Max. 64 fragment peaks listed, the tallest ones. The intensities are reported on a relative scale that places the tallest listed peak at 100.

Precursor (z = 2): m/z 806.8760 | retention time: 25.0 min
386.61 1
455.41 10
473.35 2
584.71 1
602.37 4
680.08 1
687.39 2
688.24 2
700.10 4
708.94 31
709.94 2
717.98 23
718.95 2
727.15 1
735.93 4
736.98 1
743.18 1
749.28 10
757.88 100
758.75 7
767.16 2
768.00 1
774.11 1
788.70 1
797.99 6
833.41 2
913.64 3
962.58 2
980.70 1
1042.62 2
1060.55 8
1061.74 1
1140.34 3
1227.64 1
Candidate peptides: {"[TMT6plex]-RS[Phospho]PPPS[Phospho]PTTQR": "70%", "[TMT6plex]-RS[Phospho]PPPSPT[Phospho]TQR": "5%", "[TMT6plex]-RS[Phospho]PPPSPTT[Phospho]QR": "5%"}
Protein match: Dynamin-3 (Dnm3, Q8BZ98) | Protein positions: 762-772 | Observed mass: 1611.737 Da
Identified fragments for the first candidate:
386.61 1 ?
455.41 10 b2-H3PO4
473.35 2 y8-H2O++
584.71 1 ?
602.37 4 y5
680.08 1 ?
687.39 2 ?
688.24 2 ?
700.10 4 ?
708.94 31 ?
709.94 2 ?
717.98 23 ?
718.95 2 ?
727.15 1 ?
735.93 4 ?
736.98 1 ?
743.18 1 ?
749.28 10 ?
757.88 100 prec-H3PO4++
758.75 7 ?
767.16 2 ?
768.00 1 ?
774.11 1 ?
788.70 1 ?
797.99 6 prec-H2O++
833.41 2 ?
913.64 3 b6-H3PO4
962.58 2 y9-H3PO4
980.70 1 ?
1042.62 2 ?
1060.55 8 y9
1061.74 1 y9 iso1
1140.34 3 ?
1227.64 1 ?

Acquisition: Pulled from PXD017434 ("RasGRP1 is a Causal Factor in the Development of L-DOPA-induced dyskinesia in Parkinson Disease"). Sample source (organism): Mus musculus. Striatum lysed in RIPA, acetone precipitated, reduced/alkylated, trypsin digested, TMT labelled and pooled; phosphopeptides enriched with Fe-NTA; nanoLC on PepMap C18 (240 min gradient), Orbitrap Fusion SPS-MS3. The sample: material: striatum; treatment: L-DOPA; extract: phosphopeptide enrichment (Fe-NTA). The enzyme used for digestion was trypsin. Precursors were fragmented using CID; instrument: Orbitrap Fusion. Fragments were measured at unit resolution, so match them within 0.5 m/z.